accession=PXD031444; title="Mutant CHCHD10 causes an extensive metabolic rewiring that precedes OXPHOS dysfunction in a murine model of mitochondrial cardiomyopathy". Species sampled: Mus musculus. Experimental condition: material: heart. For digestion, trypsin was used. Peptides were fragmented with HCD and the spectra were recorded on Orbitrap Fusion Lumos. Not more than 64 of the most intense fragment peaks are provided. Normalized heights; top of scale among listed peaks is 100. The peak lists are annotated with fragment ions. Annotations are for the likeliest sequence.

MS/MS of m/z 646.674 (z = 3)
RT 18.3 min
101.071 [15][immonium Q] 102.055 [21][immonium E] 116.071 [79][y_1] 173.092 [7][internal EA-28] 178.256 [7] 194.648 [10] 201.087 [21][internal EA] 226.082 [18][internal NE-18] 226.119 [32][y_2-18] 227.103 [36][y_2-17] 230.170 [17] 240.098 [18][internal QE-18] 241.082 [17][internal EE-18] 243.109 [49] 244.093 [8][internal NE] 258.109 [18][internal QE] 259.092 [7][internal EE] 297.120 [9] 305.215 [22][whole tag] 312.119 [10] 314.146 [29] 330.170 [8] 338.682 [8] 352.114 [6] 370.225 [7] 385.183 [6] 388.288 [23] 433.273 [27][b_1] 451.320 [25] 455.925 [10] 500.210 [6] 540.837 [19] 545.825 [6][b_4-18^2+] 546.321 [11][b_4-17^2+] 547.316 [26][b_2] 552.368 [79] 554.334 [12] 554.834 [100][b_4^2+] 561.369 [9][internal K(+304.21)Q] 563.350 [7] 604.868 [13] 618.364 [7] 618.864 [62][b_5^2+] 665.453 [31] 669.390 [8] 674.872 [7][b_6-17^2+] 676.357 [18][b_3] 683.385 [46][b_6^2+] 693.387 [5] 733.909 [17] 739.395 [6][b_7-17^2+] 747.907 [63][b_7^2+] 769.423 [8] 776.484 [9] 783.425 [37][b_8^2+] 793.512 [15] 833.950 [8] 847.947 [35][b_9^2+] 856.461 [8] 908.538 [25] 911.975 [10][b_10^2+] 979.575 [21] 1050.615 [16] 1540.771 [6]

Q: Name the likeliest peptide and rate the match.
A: (+304.21)-QNEK(+304.21)QEEAEQP, 0.99

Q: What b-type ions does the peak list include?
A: b1, b2, b3, b4, b5, b6, b7, b8, b9 and b10.

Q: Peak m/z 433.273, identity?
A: Peak m/z 433.273 -> b_1: the first residue (Q), charge 1+.

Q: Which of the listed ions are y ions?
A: y1.

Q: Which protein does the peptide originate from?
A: Protein preY, mitochondrial (Pyurf, Q9D1C3), residues 102 to 112.